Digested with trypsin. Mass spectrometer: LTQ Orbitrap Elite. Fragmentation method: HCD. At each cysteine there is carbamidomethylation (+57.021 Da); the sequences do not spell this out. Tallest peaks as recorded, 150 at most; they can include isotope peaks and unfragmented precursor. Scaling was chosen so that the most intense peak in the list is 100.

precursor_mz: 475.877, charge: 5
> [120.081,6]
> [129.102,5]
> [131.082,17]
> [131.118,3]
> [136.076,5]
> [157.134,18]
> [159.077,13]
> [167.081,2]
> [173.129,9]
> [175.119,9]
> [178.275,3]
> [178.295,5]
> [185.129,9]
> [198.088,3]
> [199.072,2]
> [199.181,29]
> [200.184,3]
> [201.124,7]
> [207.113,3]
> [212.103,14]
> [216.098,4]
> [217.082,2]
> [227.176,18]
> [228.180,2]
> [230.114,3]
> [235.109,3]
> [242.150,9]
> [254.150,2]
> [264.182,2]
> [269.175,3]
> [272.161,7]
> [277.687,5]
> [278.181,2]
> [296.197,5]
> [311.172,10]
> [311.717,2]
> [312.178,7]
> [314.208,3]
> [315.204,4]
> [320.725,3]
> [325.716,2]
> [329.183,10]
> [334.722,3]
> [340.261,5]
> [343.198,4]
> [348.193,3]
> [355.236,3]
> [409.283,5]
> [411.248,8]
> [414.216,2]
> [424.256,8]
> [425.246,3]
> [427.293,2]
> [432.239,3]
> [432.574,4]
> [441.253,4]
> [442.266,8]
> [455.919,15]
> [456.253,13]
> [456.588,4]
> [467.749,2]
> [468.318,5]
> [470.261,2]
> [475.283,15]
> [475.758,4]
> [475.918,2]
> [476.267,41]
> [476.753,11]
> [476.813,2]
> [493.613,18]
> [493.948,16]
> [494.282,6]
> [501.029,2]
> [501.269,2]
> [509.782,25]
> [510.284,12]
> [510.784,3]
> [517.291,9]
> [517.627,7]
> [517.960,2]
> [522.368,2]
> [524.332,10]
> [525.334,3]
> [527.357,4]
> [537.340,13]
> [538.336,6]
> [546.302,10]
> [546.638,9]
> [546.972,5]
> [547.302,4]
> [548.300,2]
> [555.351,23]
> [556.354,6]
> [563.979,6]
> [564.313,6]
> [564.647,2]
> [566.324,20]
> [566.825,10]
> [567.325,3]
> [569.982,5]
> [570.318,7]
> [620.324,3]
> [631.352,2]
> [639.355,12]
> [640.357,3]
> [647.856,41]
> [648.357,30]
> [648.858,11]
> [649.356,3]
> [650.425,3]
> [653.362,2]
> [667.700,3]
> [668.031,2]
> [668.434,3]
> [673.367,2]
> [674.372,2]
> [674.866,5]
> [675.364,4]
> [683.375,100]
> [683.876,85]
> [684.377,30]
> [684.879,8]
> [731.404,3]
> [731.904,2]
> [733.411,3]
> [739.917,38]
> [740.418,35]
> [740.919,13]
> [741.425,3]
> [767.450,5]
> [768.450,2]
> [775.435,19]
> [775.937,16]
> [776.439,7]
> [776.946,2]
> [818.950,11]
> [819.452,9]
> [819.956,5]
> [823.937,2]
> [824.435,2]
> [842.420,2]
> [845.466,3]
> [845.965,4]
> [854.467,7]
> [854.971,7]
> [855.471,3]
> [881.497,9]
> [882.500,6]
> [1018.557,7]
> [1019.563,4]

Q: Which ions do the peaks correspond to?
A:
y1 +R 175.119
y3 +VH 411.248
y4 +I 524.332
y5 +D 639.355
y6 +K 767.450
y7 +N 881.497
y7(2+) 441.253
y8 +H 1018.557
y8(2+) 509.782
y9(2+) +L 566.324
y10(2+) +Y 647.856
y10(3+) 432.239
y11(2+) +A 683.375
y11(3+) 455.919
y12(2+) +I 739.917
y12(3+) 493.613
y13(2+) +A 775.435
y13(3+) 517.291
y14(2+) +S 818.950
y14(3+) 546.302
y15(2+) +A 854.467
y15(3+) 569.982
b2 +LI 227.176
b3 +I 340.261
b4 +Q 468.318
b5 +S 555.351
b6 +L 668.434
y8-NH3(2+) 501.269
y11-H2O(2+) 674.372
y11-NH3(2+) 674.866
y12-NH3(2+) 731.404
y15-H2O(2+) 845.466
b5-H2O 537.340
b6-H2O 650.425
a2 199.181
a5 527.357
AS-CO internal 131.082
LA-CO internal 157.134
AS internal 159.077
SL-CO internal 173.129
LA internal 185.129
QS-H2O internal 198.088
SL internal 201.124
AY-CO internal 207.113
ASA-H2O internal 212.103
QS internal 216.098
ASA internal 230.114
AY internal 235.109
IQ internal 242.150
SLA-H2O internal 254.150
SLA internal 272.161
IQS-H2O internal 311.172
IQS internal 329.183
LASA internal 343.198
IAY internal 348.193
IIQ internal 355.236
YLH internal 414.216
IIQS internal 442.266
immonium Y 136.076
a2 13C 200.184
b2 13C 228.180
y10(3+) 13C 432.574
y11(3+) 13C 456.253
y11(3+) 13C2 456.588
y12(3+) 13C 493.948
y12(3+) 13C2 494.282
y8(2+) 13C 510.284
y8(2+) 13C2 510.784
y13(3+) 13C 517.627
y13(3+) 13C2 517.960
y4 13C 525.334
y14(3+) 13C 546.638
y14(3+) 13C2 546.972
y14(3+) 13C3 547.302
b5 13C 556.354
y9(2+) 13C 566.825
y9(2+) 13C2 567.325
y15(3+) 13C 570.318
y5 13C 640.357
y10(2+) 13C 648.357
y10(2+) 13C2 648.858
y10(2+) 13C3 649.356
y11-NH3(2+) 13C 675.364
y11(2+) 13C 683.876
y11(2+) 13C2 684.377
y11(2+) 13C3 684.879
y12-NH3(2+) 13C 731.904
y12(2+) 13C 740.418
y12(2+) 13C2 740.919
y12(2+) 13C3 741.425
y6 13C 768.450
y13(2+) 13C 775.937
y13(2+) 13C2 776.439
y13(2+) 13C3 776.946
y14(2+) 13C 819.452
y14(2+) 13C2 819.956
y15-H2O(2+) 13C 845.965
y15(2+) 13C 854.971
y15(2+) 13C2 855.471
y7 13C 882.500
y8 13C 1019.563

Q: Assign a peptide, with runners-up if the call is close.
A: LIIQSLASAIAYLHNKDIVHR
Match probability: 99%

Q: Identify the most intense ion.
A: The signal at m/z 683.375 is annotated y11(2+): the last 11 residues (AYLHNKDIVHR), charge 2+.